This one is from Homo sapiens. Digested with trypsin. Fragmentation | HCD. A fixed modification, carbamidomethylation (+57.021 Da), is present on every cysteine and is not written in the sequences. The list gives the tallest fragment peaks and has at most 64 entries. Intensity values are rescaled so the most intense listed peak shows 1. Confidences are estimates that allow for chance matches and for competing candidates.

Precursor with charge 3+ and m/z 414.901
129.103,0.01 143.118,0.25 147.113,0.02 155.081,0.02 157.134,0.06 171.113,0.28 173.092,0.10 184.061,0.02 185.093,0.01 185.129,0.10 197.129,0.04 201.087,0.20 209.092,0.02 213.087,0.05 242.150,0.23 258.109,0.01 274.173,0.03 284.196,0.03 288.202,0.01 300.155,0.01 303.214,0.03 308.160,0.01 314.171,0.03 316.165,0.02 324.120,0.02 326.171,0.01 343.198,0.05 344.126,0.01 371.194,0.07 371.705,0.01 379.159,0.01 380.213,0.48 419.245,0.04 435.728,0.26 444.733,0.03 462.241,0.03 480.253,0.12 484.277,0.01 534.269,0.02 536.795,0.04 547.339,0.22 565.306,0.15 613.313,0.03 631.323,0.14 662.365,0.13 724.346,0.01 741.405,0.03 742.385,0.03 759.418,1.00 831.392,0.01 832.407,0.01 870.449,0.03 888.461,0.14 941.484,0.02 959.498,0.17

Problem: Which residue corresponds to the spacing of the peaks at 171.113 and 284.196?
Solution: Observed difference: 113.083. Matching residue: leucine or isoleucine (L/I). Residue mass: 113.084.

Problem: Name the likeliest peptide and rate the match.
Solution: LGLAEPDMLRK
Assignment confidence: confident

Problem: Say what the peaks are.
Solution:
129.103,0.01 [y1-H2O+] 143.118,0.25 [a2+] 147.113,0.02 [y1+] 155.081,0.02 [n/a] 157.134,0.06 [int LA-CO] 171.113,0.28 [b2+] 173.092,0.10 [int AE-CO] 184.061,0.02 [n/a] 185.093,0.01 [int PD-CO] 185.129,0.10 [int LA] 197.129,0.04 [n/a] 201.087,0.20 [int AE] 209.092,0.02 [n/a] 213.087,0.05 [int PD] 242.150,0.23 [int GLA] 258.109,0.01 [n/a] 274.173,0.03 [y4++] 284.196,0.03 [b3+] 288.202,0.01 [n/a] 300.155,0.01 [n/a] 303.214,0.03 [y2+] 308.160,0.01 [n/a] 314.171,0.03 [int LAE] 316.165,0.02 [n/a] 324.120,0.02 [n/a] 326.171,0.01 [n/a] 343.198,0.05 [n/a] 344.126,0.01 [int PDM] 371.194,0.07 [int GLAE] 371.705,0.01 [n/a] 379.159,0.01 [n/a] 380.213,0.48 [y6++] 419.245,0.04 [n/a] 435.728,0.26 [y7-H2O++] 444.733,0.03 [y7++] 462.241,0.03 [n/a] 480.253,0.12 [y8++] 484.277,0.01 [b5+] 534.269,0.02 [n/a] 536.795,0.04 [y9++] 547.339,0.22 [y4+] 565.306,0.15 [y10++] 613.313,0.03 [int PDMLR] 631.323,0.14 [n/a] 662.365,0.13 [y5+] 724.346,0.01 [n/a] 741.405,0.03 [y6-H2O+] 742.385,0.03 [y6-NH3+] 759.418,1.00 [y6+] 831.392,0.01 [n/a] 832.407,0.01 [n/a] 870.449,0.03 [y7-H2O+] 888.461,0.14 [y7+] 941.484,0.02 [y8-H2O+] 959.498,0.17 [y8+]

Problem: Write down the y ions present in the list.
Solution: y1, y2, y4, y5, y6, y7, y8, y9 and y10.